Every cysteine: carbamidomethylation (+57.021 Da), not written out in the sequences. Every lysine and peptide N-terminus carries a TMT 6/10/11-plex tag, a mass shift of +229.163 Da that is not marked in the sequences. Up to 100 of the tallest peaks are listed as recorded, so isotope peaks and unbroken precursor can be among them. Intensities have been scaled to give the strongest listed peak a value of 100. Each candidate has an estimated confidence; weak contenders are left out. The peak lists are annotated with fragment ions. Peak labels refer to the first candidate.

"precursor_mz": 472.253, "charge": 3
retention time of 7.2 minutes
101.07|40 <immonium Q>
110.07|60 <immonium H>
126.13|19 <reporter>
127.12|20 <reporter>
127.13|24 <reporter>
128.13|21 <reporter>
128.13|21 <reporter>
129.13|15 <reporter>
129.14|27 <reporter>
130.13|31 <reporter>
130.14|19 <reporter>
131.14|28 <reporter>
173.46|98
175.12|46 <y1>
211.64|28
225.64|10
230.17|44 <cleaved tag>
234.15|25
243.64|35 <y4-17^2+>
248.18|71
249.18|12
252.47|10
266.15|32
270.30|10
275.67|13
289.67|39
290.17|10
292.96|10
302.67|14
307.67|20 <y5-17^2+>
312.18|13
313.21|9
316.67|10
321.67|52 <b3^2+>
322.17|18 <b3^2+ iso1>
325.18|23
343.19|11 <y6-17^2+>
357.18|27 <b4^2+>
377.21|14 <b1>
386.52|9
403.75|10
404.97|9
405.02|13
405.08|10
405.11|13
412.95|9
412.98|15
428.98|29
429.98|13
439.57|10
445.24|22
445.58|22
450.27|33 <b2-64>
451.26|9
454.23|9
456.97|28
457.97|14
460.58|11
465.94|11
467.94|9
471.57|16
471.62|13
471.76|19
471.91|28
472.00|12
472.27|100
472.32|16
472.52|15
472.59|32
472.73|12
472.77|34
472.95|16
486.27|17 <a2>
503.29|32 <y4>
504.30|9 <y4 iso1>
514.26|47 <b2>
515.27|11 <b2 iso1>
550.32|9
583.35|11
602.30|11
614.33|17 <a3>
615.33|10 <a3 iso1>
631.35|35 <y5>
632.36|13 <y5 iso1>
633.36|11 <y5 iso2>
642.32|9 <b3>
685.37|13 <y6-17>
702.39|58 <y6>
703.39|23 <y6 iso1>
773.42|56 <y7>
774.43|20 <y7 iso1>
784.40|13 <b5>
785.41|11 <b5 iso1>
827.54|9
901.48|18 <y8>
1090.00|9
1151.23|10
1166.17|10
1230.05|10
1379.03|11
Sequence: M(ox)HQAAQNTIR - 0.99
Matched intensity: 48%; Cleavages seen: 7 of 9

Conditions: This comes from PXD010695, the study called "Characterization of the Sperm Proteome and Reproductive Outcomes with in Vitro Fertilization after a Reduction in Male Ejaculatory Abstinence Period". Taxon: Homo sapiens. Sample conditions: material: sperm from semen; clinical group: normal. Protease used: trypsin. The instrument in this experiment was Orbitrap Fusion; ions were fragmented by HCD.